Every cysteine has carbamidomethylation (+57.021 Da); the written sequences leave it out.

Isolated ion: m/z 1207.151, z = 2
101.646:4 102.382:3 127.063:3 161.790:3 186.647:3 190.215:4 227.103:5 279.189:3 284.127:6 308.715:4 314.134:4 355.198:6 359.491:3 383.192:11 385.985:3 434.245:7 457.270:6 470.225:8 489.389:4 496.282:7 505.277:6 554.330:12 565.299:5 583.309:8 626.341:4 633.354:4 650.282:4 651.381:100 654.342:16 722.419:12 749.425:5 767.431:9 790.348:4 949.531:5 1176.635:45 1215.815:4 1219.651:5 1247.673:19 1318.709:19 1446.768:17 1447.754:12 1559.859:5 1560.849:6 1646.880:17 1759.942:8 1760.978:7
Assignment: ALSPEGVLSIQAAPASAQAPPPAAAK
Probability: 0.90
Intensity explained: 73% | Bond coverage: 11 of 25 | Source protein: Heat shock protein beta-6 (HSPB6, O14558) | Protein's organism: Homo sapiens | Measured neutral mass: 2412.287 Da
Ions assigned: 227.10 PE internal, 314.13 SPE internal, 383.19 PEGV internal, 457.27 y5, 505.28 PPPAAA internal, 554.33 y6, 583.31 PEGVLS internal, 651.38 y7, 654.34 b7, 722.42 y8, 749.43 b8-H2O, 767.43 b8, 949.53 b10-H2O, 1176.64 y13, 1219.65 b13-H2O, 1247.67 y14, 1318.71 y15, 1446.77 y16, 1559.86 y17, 1560.85 y17 M+1, 1646.88 y18

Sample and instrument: Species of origin: Homo sapiens. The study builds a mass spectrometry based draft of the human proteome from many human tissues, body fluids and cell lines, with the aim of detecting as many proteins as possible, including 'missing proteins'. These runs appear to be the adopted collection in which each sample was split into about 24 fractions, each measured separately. Fragmentation type: HCD.